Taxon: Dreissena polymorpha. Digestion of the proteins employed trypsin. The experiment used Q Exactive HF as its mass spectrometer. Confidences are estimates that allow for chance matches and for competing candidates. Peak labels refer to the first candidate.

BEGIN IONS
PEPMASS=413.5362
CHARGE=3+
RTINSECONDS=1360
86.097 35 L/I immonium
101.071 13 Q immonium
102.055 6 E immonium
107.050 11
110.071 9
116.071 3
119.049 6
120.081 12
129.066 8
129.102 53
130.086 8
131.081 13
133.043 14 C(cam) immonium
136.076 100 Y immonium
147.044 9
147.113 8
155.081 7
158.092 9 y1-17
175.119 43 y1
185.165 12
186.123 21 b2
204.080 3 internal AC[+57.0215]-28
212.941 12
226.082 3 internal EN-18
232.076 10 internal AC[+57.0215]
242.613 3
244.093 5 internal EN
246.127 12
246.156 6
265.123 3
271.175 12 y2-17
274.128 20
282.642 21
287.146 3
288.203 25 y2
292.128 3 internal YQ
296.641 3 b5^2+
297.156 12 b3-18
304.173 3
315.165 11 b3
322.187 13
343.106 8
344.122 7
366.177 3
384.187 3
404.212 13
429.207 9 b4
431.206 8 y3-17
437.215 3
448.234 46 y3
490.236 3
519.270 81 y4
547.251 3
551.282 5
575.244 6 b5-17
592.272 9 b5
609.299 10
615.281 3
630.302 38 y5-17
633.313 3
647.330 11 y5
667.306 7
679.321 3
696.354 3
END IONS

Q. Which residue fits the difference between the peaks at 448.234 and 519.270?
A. The gap amounts to 71.036; the matching residue is alanine (A) at residue mass 71.037.

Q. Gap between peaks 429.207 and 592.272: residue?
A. For a gap of 163.065, the match is tyrosine (Y), with residue mass 163.063.

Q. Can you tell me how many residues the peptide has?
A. The peptide has 10 residues.

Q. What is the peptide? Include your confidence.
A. GKENYQAC[+57.0215]LR - 99%

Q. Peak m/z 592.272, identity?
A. Ion: b5. m/z: 592.272. Corresponds to the first 5 residues (GKENY), charge 1+.

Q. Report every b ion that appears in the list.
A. b2, b3, b4 and b5.